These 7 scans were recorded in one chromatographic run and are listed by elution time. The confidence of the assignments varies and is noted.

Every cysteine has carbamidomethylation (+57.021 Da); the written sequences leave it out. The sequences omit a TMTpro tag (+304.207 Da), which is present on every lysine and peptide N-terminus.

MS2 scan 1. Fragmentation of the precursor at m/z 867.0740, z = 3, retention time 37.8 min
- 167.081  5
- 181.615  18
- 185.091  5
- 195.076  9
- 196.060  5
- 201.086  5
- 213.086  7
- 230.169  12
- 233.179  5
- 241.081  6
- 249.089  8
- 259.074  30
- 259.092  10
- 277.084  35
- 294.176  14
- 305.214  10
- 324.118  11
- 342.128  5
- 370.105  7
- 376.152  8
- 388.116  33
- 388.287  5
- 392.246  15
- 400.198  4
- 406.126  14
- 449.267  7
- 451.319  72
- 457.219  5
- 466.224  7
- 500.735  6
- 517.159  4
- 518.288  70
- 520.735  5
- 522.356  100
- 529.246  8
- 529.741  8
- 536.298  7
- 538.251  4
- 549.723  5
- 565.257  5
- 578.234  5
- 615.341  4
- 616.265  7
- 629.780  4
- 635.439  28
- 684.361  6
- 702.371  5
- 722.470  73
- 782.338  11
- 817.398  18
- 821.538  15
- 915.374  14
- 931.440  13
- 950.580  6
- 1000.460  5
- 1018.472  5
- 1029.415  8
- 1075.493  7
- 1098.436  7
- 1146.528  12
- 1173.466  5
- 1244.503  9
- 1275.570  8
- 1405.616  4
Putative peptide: SGS[Phospho]PSDNSGAEEM[Oxidation]EVSLAK
Estimated confidence: 0.98
Identified fragments: 451.319 (y1), 522.356 (y2), 635.439 (y3), 722.470 (y4), 821.538 (y5), 950.580 (y6), 392.246 (b1), 449.267 (b2), 616.265 (b3), 915.374 (b6), 1029.415 (b7), 1173.466 (b9), 1244.503 (b10), 518.288 (b3-H3PO4), 615.341 (b4-H3PO4), 702.371 (b5-H3PO4), 782.338 (b5-H2O), 817.398 (b6-H3PO4), 931.440 (b7-H3PO4), 1018.472 (b8-H3PO4), 1098.436 (b8-H2O), 1075.493 (b9-H3PO4), 1146.528 (b10-H3PO4), 1275.570 (b11-H3PO4), 167.081 (int PS-H2O), 185.091 (int PS), 201.086 (int AE), 241.081 (int EE-H2O), 249.089 (int EM[Oxidation]-CO), 259.074 (int EM[Oxidation]-H2O), 259.092 (int EE), 277.084 (int EM[Oxidation]), 376.152 (int M[Oxidation]EV), 388.116 (int EEM[Oxidation]-H2O), 406.126 (int EEM[Oxidation]), 305.214 (tag ion)

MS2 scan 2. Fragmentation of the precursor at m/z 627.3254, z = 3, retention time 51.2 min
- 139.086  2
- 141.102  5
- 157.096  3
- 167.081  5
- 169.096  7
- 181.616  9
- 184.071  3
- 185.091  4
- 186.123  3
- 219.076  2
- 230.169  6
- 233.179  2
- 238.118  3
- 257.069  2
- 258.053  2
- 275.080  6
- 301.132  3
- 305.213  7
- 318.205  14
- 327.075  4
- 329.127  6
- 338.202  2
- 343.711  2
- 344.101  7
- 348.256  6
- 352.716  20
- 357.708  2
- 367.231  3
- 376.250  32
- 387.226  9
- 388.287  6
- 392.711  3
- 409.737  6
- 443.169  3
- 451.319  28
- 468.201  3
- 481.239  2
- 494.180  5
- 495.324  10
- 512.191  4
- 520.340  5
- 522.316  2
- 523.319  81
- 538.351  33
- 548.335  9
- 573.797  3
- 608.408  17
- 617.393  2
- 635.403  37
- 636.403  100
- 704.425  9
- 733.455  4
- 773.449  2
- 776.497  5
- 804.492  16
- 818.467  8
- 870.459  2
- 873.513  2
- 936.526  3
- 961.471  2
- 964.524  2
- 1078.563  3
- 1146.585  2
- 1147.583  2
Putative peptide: AFLPACNS[Phospho]PSK
Estimated confidence: 0.99
Identified fragments: 451.319 (y1), 538.351 (y2), 635.403 (y3), 318.205 (y3^2), 376.250 (b1), 523.319 (b2), 636.403 (b3), 733.455 (b4), 804.492 (b5), 964.524 (b6), 1078.563 (b7), 520.340 (y2-H2O), 617.393 (y3-H2O), 704.425 (y4-H3PO4), 352.716 (y4-H3PO4^2), 818.467 (y5-H3PO4), 409.737 (y5-H3PO4^2), 1146.585 (y8-H3PO4), 573.797 (y8-H3PO4^2), 1147.583 (b8-H3PO4), 348.256 (a1), 495.324 (a2), 608.408 (a3), 776.497 (a5), 936.526 (a6), 141.102 (int PA-CO), 157.096 (int PS-CO), 167.081 (int PS-H2O), 169.096 (int PA), 185.091 (int PS), 275.080 (int CN), 329.127 (int PAC), 443.169 (int PACN), 305.213 (tag ion)

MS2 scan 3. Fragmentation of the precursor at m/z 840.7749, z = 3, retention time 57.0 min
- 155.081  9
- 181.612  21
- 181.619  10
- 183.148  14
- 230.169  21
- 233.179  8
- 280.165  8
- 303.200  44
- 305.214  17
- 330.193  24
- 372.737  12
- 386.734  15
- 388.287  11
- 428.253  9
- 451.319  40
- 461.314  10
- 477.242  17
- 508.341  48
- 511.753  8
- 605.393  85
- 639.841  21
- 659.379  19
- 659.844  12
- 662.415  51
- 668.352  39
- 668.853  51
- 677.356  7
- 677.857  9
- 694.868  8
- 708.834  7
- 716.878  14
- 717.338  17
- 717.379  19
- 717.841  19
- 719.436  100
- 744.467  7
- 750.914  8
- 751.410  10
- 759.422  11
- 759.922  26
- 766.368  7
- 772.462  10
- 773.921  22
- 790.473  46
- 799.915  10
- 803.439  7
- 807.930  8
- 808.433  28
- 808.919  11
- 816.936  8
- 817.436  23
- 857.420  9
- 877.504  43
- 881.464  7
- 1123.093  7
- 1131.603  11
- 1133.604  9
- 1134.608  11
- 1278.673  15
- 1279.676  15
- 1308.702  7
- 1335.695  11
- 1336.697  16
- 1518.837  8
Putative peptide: RES[Phospho]LTSFGNGPLSAGGPGK
Estimated confidence: 0.99
Identified fragments: 451.319 (y1), 508.341 (y2), 605.393 (y3), 303.200 (y3^2), 662.415 (y4), 719.436 (y5), 790.473 (y6), 877.504 (y7), 461.314 (b1), 717.338 (b10^2), 659.379 (b3-H3PO4), 330.193 (b3-H3PO4^2), 772.462 (b4-H3PO4), 386.734 (b4-H3PO4^2), 477.242 (b5-H2O^2), 1278.673 (b9-H3PO4), 639.841 (b9-H3PO4^2), 1335.695 (b10-H3PO4), 668.352 (b10-H3PO4^2), 716.878 (b11-H3PO4^2), 816.936 (b13-H3PO4^2), 155.081 (int GP), 305.214 (tag ion), 668.853 (b10-H3PO4^2 13C), 717.379 (b11-H3PO4^2 13C), 717.841 (b10^2 13C), 1279.676 (b9-H3PO4 13C), 1336.697 (b10-H3PO4 13C)

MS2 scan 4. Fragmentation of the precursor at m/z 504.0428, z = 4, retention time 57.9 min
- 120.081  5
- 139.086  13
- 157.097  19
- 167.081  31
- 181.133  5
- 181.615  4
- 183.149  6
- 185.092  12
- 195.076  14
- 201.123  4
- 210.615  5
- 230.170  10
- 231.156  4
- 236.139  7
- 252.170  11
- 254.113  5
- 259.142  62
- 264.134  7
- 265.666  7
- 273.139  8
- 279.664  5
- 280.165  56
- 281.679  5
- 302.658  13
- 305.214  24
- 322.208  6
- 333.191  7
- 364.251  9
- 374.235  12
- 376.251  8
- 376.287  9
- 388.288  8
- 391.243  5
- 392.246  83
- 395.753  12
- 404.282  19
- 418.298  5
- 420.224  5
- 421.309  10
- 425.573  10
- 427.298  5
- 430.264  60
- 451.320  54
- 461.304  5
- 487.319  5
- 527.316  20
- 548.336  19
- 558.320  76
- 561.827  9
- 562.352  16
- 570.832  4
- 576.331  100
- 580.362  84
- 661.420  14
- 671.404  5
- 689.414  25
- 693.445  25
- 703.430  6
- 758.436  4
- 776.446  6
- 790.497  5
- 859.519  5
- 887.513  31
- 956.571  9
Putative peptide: SPSLSPSPPS[Dehydrated]PLEK
Estimated confidence: 0.90
Identified fragments: 451.320 (y1), 580.362 (y2), 693.445 (y3), 790.497 (y4), 395.753 (y4^2), 859.519 (y5), 430.264 (y5^2), 956.571 (y6), 527.316 (y7^2), 570.832 (y8^2), 392.246 (b1), 576.331 (b3), 689.414 (b4), 776.446 (b5), 562.352 (y2-H2O), 281.679 (y2-H2O^2), 561.827 (y8-H2O^2), 558.320 (b3-H2O), 671.404 (b4-H2O), 758.436 (b5-H2O), 364.251 (a1), 461.304 (a2), 548.336 (a3), 661.420 (a4), 139.086 (int PS[Dehydrated]-CO), 157.097 (int PS-CO), 167.081 (int PS[Dehydrated]), 185.092 (int PS), 201.123 (int SL), 264.134 (int PPS[Dehydrated]), 280.165 (int S[Dehydrated]PL), 305.214 (tag ion)

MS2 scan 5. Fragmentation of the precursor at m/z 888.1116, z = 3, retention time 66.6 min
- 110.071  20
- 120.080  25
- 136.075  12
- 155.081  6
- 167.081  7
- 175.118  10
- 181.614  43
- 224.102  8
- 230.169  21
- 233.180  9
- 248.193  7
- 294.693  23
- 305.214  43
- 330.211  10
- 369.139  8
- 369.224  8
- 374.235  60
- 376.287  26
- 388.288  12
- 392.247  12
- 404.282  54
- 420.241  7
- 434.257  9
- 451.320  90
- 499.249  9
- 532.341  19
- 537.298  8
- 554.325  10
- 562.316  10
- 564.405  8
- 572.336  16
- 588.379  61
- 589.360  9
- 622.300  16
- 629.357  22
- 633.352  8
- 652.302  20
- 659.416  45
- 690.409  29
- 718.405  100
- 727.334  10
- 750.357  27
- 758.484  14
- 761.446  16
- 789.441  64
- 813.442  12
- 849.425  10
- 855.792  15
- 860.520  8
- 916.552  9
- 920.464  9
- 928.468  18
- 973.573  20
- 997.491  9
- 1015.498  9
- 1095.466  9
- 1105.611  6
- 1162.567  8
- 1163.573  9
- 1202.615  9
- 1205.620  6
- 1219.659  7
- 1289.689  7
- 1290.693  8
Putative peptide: SPTGPS[Phospho]N[Deamidated]SFLANMGGTVAHK
Estimated confidence: 0.90
Identified fragments: 451.320 (y1), 588.379 (y2), 294.693 (y2^2), 659.416 (y3), 330.211 (y3^2), 758.484 (y4), 916.552 (y6), 973.573 (y7), 1289.689 (y10), 392.247 (b1), 572.336 (b3-H2O), 629.357 (b4-H2O), 813.442 (b6-H3PO4), 928.468 (b7-H3PO4), 1015.498 (b8-H3PO4), 1095.466 (b8-H2O), 1162.567 (b9-H3PO4), 110.071 (imm(H)), 120.080 (imm(F)), 305.214 (tag ion), 1163.573 (b9-H3PO4 13C), 1290.693 (y10 13C)

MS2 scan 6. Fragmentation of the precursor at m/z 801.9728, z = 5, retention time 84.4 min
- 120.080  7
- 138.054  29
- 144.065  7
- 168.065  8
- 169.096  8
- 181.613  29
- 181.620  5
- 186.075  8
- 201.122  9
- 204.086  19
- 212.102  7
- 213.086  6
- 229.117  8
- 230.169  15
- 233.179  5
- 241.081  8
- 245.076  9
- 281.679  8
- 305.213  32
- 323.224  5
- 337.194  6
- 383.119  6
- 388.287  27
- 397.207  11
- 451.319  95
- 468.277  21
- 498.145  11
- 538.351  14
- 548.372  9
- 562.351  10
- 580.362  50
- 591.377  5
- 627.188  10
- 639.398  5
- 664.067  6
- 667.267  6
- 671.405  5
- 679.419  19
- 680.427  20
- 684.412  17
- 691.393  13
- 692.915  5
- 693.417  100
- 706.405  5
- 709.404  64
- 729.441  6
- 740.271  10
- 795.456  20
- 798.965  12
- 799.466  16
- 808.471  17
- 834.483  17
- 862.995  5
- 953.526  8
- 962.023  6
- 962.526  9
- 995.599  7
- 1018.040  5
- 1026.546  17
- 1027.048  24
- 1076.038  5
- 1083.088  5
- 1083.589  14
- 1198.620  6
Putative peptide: YLVDGTKPNAGS[Phospho]EEIS[Phospho]S[Phospho]EDDELVEEK
Estimated confidence: 0.95
Identified fragments: 451.319 (y1), 580.362 (y2), 709.404 (y3), 808.471 (y4), 468.277 (b1), 680.427 (b3), 795.456 (b4), 953.526 (b6), 693.417 (b7^2), 798.965 (b9^2), 834.483 (b10^2), 862.995 (b11^2), 562.351 (y2-H2O), 281.679 (y2-H2O^2), 691.393 (y3-H2O), 684.412 (b7-H2O^2), 962.023 (b13-H3PO4^2), 1026.546 (b14-H3PO4^2), 1083.088 (b15-H3PO4^2), 201.122 (int VE-CO), 212.102 (int PN), 229.117 (int VE), 245.076 (int ED), 591.377 (int GTK), 706.405 (int DGTK), 305.213 (tag ion), 799.466 (b9^2 13C), 962.526 (b13-H3PO4^2 13C), 1027.048 (b14-H3PO4^2 13C)

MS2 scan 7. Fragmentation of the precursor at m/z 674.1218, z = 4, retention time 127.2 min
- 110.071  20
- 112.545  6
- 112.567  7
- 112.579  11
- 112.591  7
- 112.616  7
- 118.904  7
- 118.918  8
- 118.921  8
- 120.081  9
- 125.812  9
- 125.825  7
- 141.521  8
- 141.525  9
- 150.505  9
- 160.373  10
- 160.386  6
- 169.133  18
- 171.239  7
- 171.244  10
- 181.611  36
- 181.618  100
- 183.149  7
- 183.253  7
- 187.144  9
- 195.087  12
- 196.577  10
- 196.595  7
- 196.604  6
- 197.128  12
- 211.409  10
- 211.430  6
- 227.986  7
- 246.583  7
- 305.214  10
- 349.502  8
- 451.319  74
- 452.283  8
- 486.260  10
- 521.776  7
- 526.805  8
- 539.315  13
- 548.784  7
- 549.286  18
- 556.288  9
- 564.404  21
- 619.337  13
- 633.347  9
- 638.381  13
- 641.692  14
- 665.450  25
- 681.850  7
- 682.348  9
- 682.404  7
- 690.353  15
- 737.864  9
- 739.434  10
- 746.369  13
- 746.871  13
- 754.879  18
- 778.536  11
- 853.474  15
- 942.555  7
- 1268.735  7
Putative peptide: FSVTNLS[Phospho]QTDEIPVLTLK
Estimated confidence: 0.70
Could also be: FSVTNLSQT[Phospho]DEIPVLTLK (0.30)
Identified fragments for the leading candidate: 451.319 (y1), 564.404 (y2), 665.450 (y3), 778.536 (y4), 452.283 (b1), 539.315 (b2), 638.381 (b3), 739.434 (b4), 853.474 (b5), 120.081 (imm(F)), 305.214 (tag ion)

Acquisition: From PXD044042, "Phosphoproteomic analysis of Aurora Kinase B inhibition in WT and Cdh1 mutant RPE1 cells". The sample was prepared from Homo sapiens. Sample conditions: strain: RPE1; material: cells; tmt mix: wild type and Cdh1 mutant, barasertib and untreated. Proteolysis was carried out with trypsin. Instrument: Orbitrap Eclipse (fragmentation by HCD).